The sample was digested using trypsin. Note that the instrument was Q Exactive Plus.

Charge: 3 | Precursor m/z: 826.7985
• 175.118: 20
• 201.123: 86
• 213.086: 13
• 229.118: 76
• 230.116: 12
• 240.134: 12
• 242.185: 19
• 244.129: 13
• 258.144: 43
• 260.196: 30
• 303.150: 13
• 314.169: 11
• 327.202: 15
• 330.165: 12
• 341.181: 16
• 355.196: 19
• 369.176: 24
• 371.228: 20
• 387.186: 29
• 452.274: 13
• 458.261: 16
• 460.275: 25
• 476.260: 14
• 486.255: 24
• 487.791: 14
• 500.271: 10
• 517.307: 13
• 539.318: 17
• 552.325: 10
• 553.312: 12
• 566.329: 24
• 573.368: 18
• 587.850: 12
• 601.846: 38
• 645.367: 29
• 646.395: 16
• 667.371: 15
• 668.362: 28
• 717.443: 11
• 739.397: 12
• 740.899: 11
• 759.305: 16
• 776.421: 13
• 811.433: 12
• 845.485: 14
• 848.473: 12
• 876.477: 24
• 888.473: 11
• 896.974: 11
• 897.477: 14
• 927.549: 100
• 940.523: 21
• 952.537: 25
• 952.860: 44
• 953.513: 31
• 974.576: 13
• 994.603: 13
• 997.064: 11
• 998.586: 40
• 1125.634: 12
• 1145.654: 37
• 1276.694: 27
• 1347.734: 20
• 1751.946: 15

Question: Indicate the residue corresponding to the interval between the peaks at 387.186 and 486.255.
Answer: The two peaks differ by 99.069; this matches valine (V), residue mass 99.068.

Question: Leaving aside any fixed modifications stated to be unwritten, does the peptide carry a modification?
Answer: Nope.

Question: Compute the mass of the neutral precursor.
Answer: 2477.374 Da = 3 × (m/z − 1.00728).

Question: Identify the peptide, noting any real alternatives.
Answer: VETGVIKPGIHAMFAPSGIIAEIK (99%)

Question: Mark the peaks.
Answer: 201.123 [a2] | 229.118 [b2] | 240.134 [internal-TGV-H2O] | 242.185 [y2-H2O] | 258.144 [internal-TGV] | 260.196 [y2] | 314.169 [internal-IAE] | 330.165 [b3] | 355.196 [internal-PSGI] | 369.176 [b4-H2O] | 371.228 [y3-H2O] | 387.186 [b4] | 458.261 [a5] | 460.275 [y4] | 476.260 [internal-PGIHA] | 486.255 [b5] | 539.318 [internal-PSGIIA] | 566.329 [b11^2] | 601.846 [b12^2] | 667.371 [b13^2] | 740.899 [b14^2] | 776.421 [b15^2] | 876.477 [y17^2] | 896.974 [b18^2] | 897.477 [b18^2 isotope] | 927.549 [y9] | 940.523 [y18^2] | 953.513 [b19^2] | 997.064 [y19^2] | 998.586 [y10] | 1125.634 [y22^2] | 1145.654 [y11] | 1276.694 [y12] | 1347.734 [y13] | 1751.946 [y17]